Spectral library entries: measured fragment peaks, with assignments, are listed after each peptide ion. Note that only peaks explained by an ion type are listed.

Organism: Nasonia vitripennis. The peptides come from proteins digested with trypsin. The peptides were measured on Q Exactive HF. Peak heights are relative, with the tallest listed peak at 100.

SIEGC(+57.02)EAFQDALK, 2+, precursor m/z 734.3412
1. 120.081 20 (F immonium)
2. 129.102 27 (y1-H2O)
3. 130.086 7 (y1-NH3)
4. 133.043 6 (C(cam) immonium)
5. 147.112 17 (y1)
6. 173.128 100 (a2)
7. 201.123 37 (b2)
8. 260.196 6 (y2)
9. 330.167 5 (b3)
10. 331.230 6 (y3)
11. 446.261 11 (y4)
12. 557.296 5 (y5-NH3)
13. 574.319 11 (y5)
14. 721.387 21 (y6)
15. 792.422 20 (y7)
16. 921.467 15 (y8)
17. 1081.497 7 (y9)
18. 1138.519 26 (y10)
19. 1249.553 6 (y11-H2O)
20. 1267.563 20 (y11)
Confidence: almost certain, 99%

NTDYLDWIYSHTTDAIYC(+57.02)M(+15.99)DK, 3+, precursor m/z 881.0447
1. 188.103 45 (a2)
2. 199.071 25 (b2-NH3)
3. 216.097 100 (b2)
4. 313.113 19 (b3-H2O)
5. 331.125 43 (b3)
6. 392.180 23 (internal-DYL)
7. 415.197 24 (internal-LDW)
8. 507.204 23 (y8-H2O(2+))
9. 569.201 20 (y4)
10. 668.269 19 (y5-CH4SO)
11. 729.300 21 (y12(2+))
12. 732.262 46 (y5)
13. 810.829 28 (y13(2+))
14. 916.379 26 (y7)
15. 960.408 31 (y15(2+))
16. 1017.932 41 (y16(2+))
17. 1074.462 31 (y17(2+))
18. 1132.470 19 (y9)
19. 1133.474 20 (y9 M+1)
20. 1155.999 22 (y18(2+))
21. 1213.519 26 (y19(2+))
22. 1457.602 27 (y12)
23. 1620.664 22 (y13)
Confidence: almost certain, 99%

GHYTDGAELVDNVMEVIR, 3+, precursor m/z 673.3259
1. 175.119 27 (y1)
2. 186.123 8 (internal-NV-CO)
3. 195.087 15 (b2)
4. 201.123 14 (internal-EV-CO)
5. 214.119 6 (internal-NV)
6. 215.139 15 (internal-EL-CO)
7. 229.117 11 (internal-EV)
8. 230.077 10 (internal-DN)
9. 243.133 10 (internal-EL)
10. 288.202 9 (y2)
11. 329.144 10 (internal-VDN)
12. 358.149 13 (b3)
13. 387.270 18 (y3)
14. 416.166 7 (b8(2+))
15. 472.707 6 (b9(2+))
16. 516.314 30 (y4)
17. 574.221 8 (b5)
18. 631.246 10 (b6)
19. 647.353 100 (y5)
20. 684.270 6 (b7-H2O)
21. 702.281 32 (b7)
22. 746.425 24 (y6)
23. 803.334 10 (a8)
24. 813.309 9 (b8-H2O)
25. 831.323 97 (b8)
26. 843.432 7 (y7-NH3)
27. 860.464 32 (y7)
28. 916.411 7 (a9)
29. 944.409 58 (b9)
30. 958.465 22 (y8-NH3)
31. 975.491 87 (y8)
32. 1043.468 10 (b10)
33. 1057.533 10 (y9-NH3)
34. 1074.561 29 (y9)
35. 1158.501 8 (b11)
36. 1272.549 8 (b12)
Confidence: almost certain, 99%

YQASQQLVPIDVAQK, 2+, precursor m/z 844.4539
1. 129.102 22 (y1-H2O)
2. 130.086 6 (y1-NH3)
3. 136.076 30 (Y immonium)
4. 147.113 10 (y1)
5. 200.103 5 (internal-QA)
6. 242.150 4 (internal-QL)
7. 275.102 7 (b2-NH3)
8. 275.172 4 (y2)
9. 292.129 38 (b2)
10. 326.172 7 (internal-PID)
11. 346.208 11 (y3)
12. 363.165 14 (b3)
13. 415.196 5 (internal-QASQ)
14. 445.276 11 (y4)
15. 450.201 4 (b4)
16. 496.273 5 (internal-PIDVA)
17. 706.320 4 (b6)
18. 754.406 4 (y14-NH3(2+))
19. 770.439 100 (y7)
20. 819.398 7 (b7)
21. 869.509 27 (y8)
22. 918.468 5 (b8)
23. 982.592 16 (y9)
24. 1093.626 9 (y10-NH3)
25. 1221.684 5 (y11-NH3)
26. 1325.735 8 (y12)
27. 1396.778 13 (y13)
Confidence: almost certain, 99%

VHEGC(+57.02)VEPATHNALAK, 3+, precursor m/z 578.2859
1. 129.102 75 (y1-H2O)
2. 130.087 19 (y1-NH3)
3. 141.102 8 (internal-PA-CO)
4. 147.112 27 (y1)
5. 169.097 7 (internal-PA)
6. 209.139 18 (a2)
7. 218.150 23 (y2)
8. 237.134 77 (b2)
9. 267.106 5 (internal-HE)
10. 270.145 5 (internal-PAT)
11. 317.127 8 (internal-GC(+57.02)V)
12. 327.189 9 (y6(2+))
13. 329.091 14 (internal-EGC(+57.02)-H2O)
14. 347.101 16 (internal-EGC(+57.02))
15. 366.177 26 (b3)
16. 377.712 7 (y7(2+))
17. 446.170 8 (internal-EGC(+57.02)V)
18. 452.750 10 (y9-H2O(2+))
19. 461.758 47 (y9(2+))
20. 516.315 19 (y5)
21. 517.271 8 (y10-H2O(2+))
22. 583.228 49 (b5)
23. 592.285 13 (internal-PATHNA)
24. 653.372 22 (y6)
25. 654.299 9 (a6)
26. 682.294 40 (b6)
27. 701.812 10 (b13(2+))
28. 748.856 10 (y14(2+))
29. 749.357 10 (b14-H2O(2+))
30. 754.421 27 (y7)
31. 811.337 41 (b7)
32. 825.463 17 (y8)
33. 904.495 11 (y9-H2O)
34. 922.508 100 (y9)
35. 1033.536 8 (y10-H2O)
36. 1051.543 10 (y10)
Confidence: almost certain, 99%